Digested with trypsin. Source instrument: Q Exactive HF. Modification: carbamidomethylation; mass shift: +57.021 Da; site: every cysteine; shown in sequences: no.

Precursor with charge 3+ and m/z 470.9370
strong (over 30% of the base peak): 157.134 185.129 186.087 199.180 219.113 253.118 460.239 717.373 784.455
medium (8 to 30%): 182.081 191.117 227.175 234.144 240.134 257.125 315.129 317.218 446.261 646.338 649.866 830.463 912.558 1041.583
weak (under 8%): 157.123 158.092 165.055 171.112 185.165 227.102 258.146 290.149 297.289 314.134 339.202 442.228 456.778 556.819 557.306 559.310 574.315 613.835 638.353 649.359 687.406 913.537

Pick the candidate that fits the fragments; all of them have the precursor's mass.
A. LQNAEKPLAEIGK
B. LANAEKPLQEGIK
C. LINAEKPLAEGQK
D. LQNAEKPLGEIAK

The peptide is LANAEKPLQEGIK (B).

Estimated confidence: 0.99
Ion assignments: 157.13 a2, 185.13 b2, 257.13 int. ANA, 315.13 int. NAE, 317.22 y3, 339.20 int. PLQ, 446.26 y4, 456.78 y8^2+, 556.82 y10^2+, 574.32 y5, 613.84 y11^2+, 638.35 int. PLQEGI, 649.36 y12^2+, 649.87 y12^2+ isotope, 687.41 y6, 784.46 y7, 912.56 y8, 1041.58 y9